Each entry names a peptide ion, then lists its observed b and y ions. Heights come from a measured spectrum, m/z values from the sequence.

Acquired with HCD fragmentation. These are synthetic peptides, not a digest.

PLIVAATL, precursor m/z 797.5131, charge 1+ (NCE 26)
211.144 19 b(2)
324.228 24 b(3)
423.297 40 b(4)
474.292 13 y(5)
494.334 58 b(5)
565.371 100 b(6)
666.419 63 b(7)

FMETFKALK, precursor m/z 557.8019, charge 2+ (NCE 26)
147.113 14 y(1)
260.197 4 y(2)
279.116 28 b(2)
331.234 6 y(3)
408.159 7 b(3)
418.747 9 y(7)++
459.329 7 y(4)
484.268 29 y(8)++
509.206 3 b(4)
606.397 10 y(5)
707.445 33 y(6)
836.488 100 y(7)
855.407 8 b(7)
967.528 20 y(8)

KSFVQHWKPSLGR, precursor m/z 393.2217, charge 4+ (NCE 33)
175.119 21 y(1)
216.134 1 b(2)
232.140 24 y(2)
265.158 21 y(5)++
327.519 7 y(8)+++
329.206 7 y(6)++
345.224 21 y(3)
363.203 3 b(3)
364.198 4 b(6)++
403.228 2 y(10)+++
422.245 6 y(7)++
432.257 34 y(4)
446.915 1 b(11)+++
452.251 6 y(11)+++
462.271 5 b(4)
490.775 33 y(8)++
529.309 100 y(5)
554.804 7 y(9)++
590.330 1 b(5)
604.338 22 y(10)++
657.404 21 y(6)
677.873 3 y(11)++
727.389 1 b(6)
843.484 17 y(7)
913.468 2 b(7)
980.542 3 y(8)

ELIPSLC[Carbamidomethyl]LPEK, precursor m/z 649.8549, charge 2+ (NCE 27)
243.134 59 b(2)
356.218 8 b(3)
373.208 6 y(3)
472.250 73 y(8)++
486.292 2 y(4)
528.792 10 y(9)++
646.323 4 y(5)
759.407 4 y(6)
846.439 6 y(7)
943.492 100 y(8)
1056.576 4 y(9)

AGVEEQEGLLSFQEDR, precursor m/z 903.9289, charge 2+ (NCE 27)
175.119 10 y(1)
228.134 17 b(3)
290.146 12 y(2)
357.177 17 b(4)
419.188 16 y(3)
486.219 14 b(5)
547.247 24 y(4)
614.278 14 b(6)
661.323 3 y(11)++
694.315 31 y(5)
725.844 2 y(12)++
743.321 17 b(7)
781.348 100 y(6)
790.365 3 y(13)++
800.342 8 b(8)
839.900 1 y(14)++
868.410 4 y(15)++
894.432 66 y(7)
913.426 18 b(9)
1007.516 15 y(8)
1026.510 10 b(10)
1064.537 70 y(9)
1113.542 3 b(11)
1193.580 39 y(10)
1321.638 24 y(11)
1450.681 18 y(12)
1579.724 6 y(13)

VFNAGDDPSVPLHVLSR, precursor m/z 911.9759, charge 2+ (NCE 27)
175.119 5 y(1)
247.144 13 b(2)
262.151 8 y(2)
361.187 25 b(3)
375.235 19 y(3)
432.224 12 b(4)
474.303 11 y(4)
489.246 2 b(5)
552.830 12 y(10)++
604.273 8 b(6)
610.343 3 y(11)++
611.362 11 y(5)
696.367 7 y(13)++
719.299 22 b(7)
724.446 3 y(6)
731.886 9 y(14)++
788.908 20 y(15)++
821.499 100 y(7)
862.442 7 y(16)++
920.568 7 y(8)
1002.453 8 b(10)
1007.600 5 y(9)
1104.652 81 y(10)
1219.679 14 y(11)
1334.706 6 y(12)
1349.648 4 b(13)
1391.728 16 y(13)
1448.717 4 b(14)
1462.765 6 y(14)
1561.801 2 b(15)
1576.808 3 y(15)

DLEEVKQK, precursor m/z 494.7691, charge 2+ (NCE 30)
147.113 49 y(1)
229.118 15 b(2)
275.171 14 y(2)
358.161 4 b(3)
380.714 77 y(6)++
437.256 100 y(7)++
714.367 21 b(6)
760.420 80 y(6)
842.425 8 b(7)

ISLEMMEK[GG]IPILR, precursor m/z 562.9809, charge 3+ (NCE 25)
175.119 2 y(1)
201.123 15 b(2)
249.674 20 y(4)++
288.203 1 y(2)
306.216 2 y(5)++
401.287 3 y(3)
427.285 4 y(6)++
443.250 3 b(4)
498.340 100 y(4)
538.759 7 b(8)++
557.326 5 y(8)++
574.291 3 b(5)
595.301 2 b(9)++
611.424 11 y(5)
622.846 8 y(9)++
687.368 9 y(10)++
705.331 2 b(6)
743.910 26 y(11)++
787.426 36 y(12)++
834.374 4 b(7)
853.562 5 y(6)
982.604 4 y(7)
1076.511 19 b(8)
1113.645 3 y(8)
1189.596 4 b(9)
1244.685 2 y(9)

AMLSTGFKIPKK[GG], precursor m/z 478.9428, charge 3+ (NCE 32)
203.085 29 b(2)
261.156 36 y(1)
316.169 2 b(3)
364.245 3 y(5)++
389.251 12 y(2)
437.779 5 y(6)++
466.290 14 y(7)++
486.303 100 y(3)
516.814 31 y(8)++
560.330 77 y(9)++
599.388 27 y(4)
616.872 100 y(10)++
682.392 15 y(11)++
727.482 21 y(5)
874.551 10 y(6)
931.572 15 y(7)
1032.620 9 y(8)
1119.652 7 y(9)

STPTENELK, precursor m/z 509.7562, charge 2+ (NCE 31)
147.113 8 y(1)
189.087 17 b(2)
260.197 11 y(2)
389.239 1 y(3)
415.716 100 y(7)++
466.240 1 y(8)++
503.282 6 y(4)
632.325 13 y(5)
733.373 31 y(6)
830.425 52 y(7)

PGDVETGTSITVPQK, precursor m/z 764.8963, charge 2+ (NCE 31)
147.113 14 y(1)
155.081 4 b(2)
270.108 30 b(3)
275.171 6 y(2)
369.177 16 b(4)
372.224 100 y(3)
471.293 7 y(4)
498.219 16 b(5)
572.340 6 y(5)
599.267 4 b(6)
757.336 5 b(8)
772.456 5 y(7)
844.368 4 b(9)
930.525 18 y(9)
957.452 5 b(10)
1031.573 15 y(10)
1157.568 5 b(12)
1160.616 13 y(11)
1431.733 5 y(14)

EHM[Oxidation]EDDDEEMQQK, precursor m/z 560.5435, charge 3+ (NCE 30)
147.113 23 y(1)
267.109 22 b(2)
267.639 8 y(4)++
275.171 32 y(2)
329.611 6 b(5)++
387.124 7 b(6)++
396.681 1 y(6)++
403.230 28 y(3)
414.144 12 b(3)
444.637 14 b(7)++
509.159 5 b(8)++
534.270 100 y(4)
543.187 13 b(4)
573.680 2 b(9)++
658.214 18 b(5)
663.313 97 y(5)
773.241 25 b(6)
792.356 31 y(6)
888.268 57 b(7)
907.383 11 y(7)
1017.310 29 b(8)
1022.410 4 y(8)
1146.353 21 b(9)

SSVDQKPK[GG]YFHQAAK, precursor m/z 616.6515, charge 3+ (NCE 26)
147.113 5 y(1)
175.071 23 b(2)
218.150 2 y(2)
274.140 2 b(3)
289.187 3 y(3)
351.190 1 y(6)++
389.167 7 b(4)
417.246 2 y(4)
492.759 1 b(8)++
517.225 2 b(5)
554.305 5 y(5)
574.291 1 b(9)++
602.317 25 y(9)++
666.365 19 y(10)++
701.373 5 y(6)
716.354 2 b(11)++
730.394 23 y(11)++
780.384 4 b(12)++
787.907 100 y(12)++
815.902 3 b(13)++
837.442 65 y(13)++
851.421 8 b(14)++
864.436 5 y(7)
880.958 9 y(14)++
1203.627 11 y(9)